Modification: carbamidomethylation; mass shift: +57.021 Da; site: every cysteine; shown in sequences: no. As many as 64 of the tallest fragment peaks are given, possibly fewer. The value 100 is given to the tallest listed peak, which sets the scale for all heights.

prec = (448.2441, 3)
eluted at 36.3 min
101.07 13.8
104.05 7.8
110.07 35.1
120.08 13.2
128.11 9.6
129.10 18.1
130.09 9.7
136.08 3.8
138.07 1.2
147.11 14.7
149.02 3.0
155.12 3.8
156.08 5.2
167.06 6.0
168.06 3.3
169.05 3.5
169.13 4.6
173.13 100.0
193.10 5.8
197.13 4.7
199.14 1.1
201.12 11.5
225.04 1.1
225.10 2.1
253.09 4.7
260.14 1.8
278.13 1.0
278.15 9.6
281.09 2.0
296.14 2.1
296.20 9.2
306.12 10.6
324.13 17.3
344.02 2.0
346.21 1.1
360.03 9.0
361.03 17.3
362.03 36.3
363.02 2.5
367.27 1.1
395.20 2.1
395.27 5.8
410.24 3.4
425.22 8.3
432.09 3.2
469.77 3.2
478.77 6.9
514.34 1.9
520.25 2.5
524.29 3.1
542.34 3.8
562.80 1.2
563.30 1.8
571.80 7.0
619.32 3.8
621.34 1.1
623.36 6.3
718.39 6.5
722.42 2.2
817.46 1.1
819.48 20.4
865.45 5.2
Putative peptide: TVADHPVVVFMK (very strong)
Precursor mass error: -0.8 ppm; Explained intensity: 66%; Bonds covered: 10 of 11; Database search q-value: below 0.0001; Organism: Caulobacter vibrioides; Observed mass: 1341.710 Da
Peak annotations: imm. M = 104.05; imm. H = 110.07; imm. F = 120.08; y1-H2O = 129.10; y1-NH3 = 130.09; y1 = 147.11; int PV-CO = 169.13; a2 = 173.13; int PV = 197.13; int VV = 199.14; b2 = 201.12; int DH-CO = 225.10; int DH = 253.09; y2-H2O = 260.14; y2 = 278.15; int PVV = 296.20; int ADH = 324.13; int VVF = 346.21; int PVVV = 395.27; y7(2+) = 410.24; y3 = 425.22; y8(2+) = 478.77; y4 = 524.29; int PVVVF = 542.34; y10-H2O(2+) = 562.80; y10(2+) = 571.80; y11(2+) = 621.34; y5 = 623.36; y6 = 722.42; y7 = 819.48

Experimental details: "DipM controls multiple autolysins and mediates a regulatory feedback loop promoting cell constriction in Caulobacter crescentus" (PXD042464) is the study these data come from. The sample material stems from Caulobacter vibrioides. The study maps protein interaction partners of the cell-division regulator DipM and its autolysin targets in Caulobacter crescentus by crosslinking co-immunoprecipitation and mass spectrometry. These runs belong to the SdpA-FLAG bait experiment, in which the FLAG-tagged lytic transglycosylase SdpA is compared with an untagged SdpA control strain. Recorded for this sample: strain: NA1000 derivative; material: cells; extract: anti-FLAG co-immunoprecipitation after formaldehyde crosslinking. Enzymatic digestion was performed using trypsin. How were the spectra acquired? On Q Exactive Plus, using HCD.